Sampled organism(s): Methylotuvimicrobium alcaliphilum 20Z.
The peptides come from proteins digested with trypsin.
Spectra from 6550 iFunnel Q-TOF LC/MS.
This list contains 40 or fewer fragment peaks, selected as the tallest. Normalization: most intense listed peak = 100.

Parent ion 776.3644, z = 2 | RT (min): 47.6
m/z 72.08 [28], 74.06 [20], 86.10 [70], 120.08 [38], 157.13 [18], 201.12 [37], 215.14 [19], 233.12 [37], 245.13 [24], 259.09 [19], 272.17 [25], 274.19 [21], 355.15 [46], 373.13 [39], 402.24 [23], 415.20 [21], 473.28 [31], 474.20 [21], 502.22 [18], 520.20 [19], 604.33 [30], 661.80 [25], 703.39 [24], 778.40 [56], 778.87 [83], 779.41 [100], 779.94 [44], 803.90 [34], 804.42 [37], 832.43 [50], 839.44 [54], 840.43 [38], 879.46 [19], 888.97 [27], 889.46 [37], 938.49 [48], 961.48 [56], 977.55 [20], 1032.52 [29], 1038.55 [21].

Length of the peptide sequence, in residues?
It has 13 residues.

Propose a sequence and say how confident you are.
EENFAEEVMAQVR - high

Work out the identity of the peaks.
imm(V) at 72.08; imm(F) at 120.08; b2 at 259.09; y2 at 274.19; b3 at 373.13; y3 at 402.24; y4 at 473.28; b4 at 520.20; y5 at 604.33; y6 at 703.39; y7 at 832.43; y8 at 961.48; y9 at 1032.52

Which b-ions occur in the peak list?
b2, b3 and b4.